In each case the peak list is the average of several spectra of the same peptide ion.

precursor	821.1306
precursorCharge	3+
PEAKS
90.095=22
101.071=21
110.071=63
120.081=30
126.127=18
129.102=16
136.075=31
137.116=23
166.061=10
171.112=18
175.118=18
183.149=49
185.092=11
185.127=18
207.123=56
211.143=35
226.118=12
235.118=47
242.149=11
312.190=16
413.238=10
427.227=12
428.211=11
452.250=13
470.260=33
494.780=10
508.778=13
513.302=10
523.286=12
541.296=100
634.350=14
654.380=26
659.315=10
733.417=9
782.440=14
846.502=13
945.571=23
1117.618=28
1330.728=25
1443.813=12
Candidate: IGTTGA[Trimethyl]IQPHINVGDVLVTTASVR
Assignment confidence: 90%
Elemental formula: C108H185N31O34
Intensity explained: 27%
Protein match: Uridine phosphorylase (udp, P12758)
Protein's organism: Escherichia coli
Residues the ladder does not order: I1-G2, T3-H10, N12-V13, G14-D15, T19-V23
Identified fragments: 101.071: Q immonium; 110.071: H immonium; 171.112: b2+; 175.118: y1+; 634.350: y6+; 733.417: y7+; 846.502: y8+; 945.571: y9+; 1117.618: y11+; 1330.728: y13+; 1443.813: y14+

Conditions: In terms of species, the sample is from Escherichia coli. Fragmented using HCD.